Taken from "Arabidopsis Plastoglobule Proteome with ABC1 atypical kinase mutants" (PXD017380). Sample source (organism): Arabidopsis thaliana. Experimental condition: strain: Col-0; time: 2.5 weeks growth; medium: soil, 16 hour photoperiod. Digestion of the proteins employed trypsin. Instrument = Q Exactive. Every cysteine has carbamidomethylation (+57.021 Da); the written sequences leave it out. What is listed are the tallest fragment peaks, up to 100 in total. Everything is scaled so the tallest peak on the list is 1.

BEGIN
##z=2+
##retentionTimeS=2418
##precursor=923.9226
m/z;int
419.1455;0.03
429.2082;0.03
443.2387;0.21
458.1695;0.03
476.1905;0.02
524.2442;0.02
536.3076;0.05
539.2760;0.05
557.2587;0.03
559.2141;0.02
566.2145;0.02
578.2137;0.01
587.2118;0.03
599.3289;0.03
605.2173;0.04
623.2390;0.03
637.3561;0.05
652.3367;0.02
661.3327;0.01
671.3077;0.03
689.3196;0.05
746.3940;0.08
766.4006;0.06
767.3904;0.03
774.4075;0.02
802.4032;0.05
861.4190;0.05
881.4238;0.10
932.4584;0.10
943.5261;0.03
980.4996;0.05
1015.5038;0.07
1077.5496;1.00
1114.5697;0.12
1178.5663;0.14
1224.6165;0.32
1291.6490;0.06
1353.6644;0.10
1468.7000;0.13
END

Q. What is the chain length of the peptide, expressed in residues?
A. 16 residues.

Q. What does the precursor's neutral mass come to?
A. 1845.831 Da. Working: subtract the proton mass 1.00728 from the m/z, then multiply by 2.

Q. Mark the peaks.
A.
y4: 536.3076
y5 +T: 637.3561
y6 +E: 766.4006
y7 +D: 881.4238
y8 +V: 980.4996
y9 +P: 1077.5496
y9 2+: 539.2760
y10 +F: 1224.6165
y11 +E: 1353.6644
y12 +D: 1468.7000
b6: 623.2390
b6-H2O: 605.2173
int SSDE: 419.1455
int PVDETF: 689.3196

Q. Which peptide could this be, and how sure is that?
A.
1. GFSSDEFPVDETFLEK (99%)

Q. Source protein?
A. Protein PLASTID TRANSCRIPTIONALLY ACTIVE 10 (PTAC10, F4JF21), residues 41 to 56 (not unique: other genes encoding it, 1).

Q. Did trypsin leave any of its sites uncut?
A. The peptide contains none.

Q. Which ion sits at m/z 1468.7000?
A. m/z 1468.7000, ion y12, the last 12 residues (DEFPVDETFLEK), charge 1+.

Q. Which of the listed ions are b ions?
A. b6.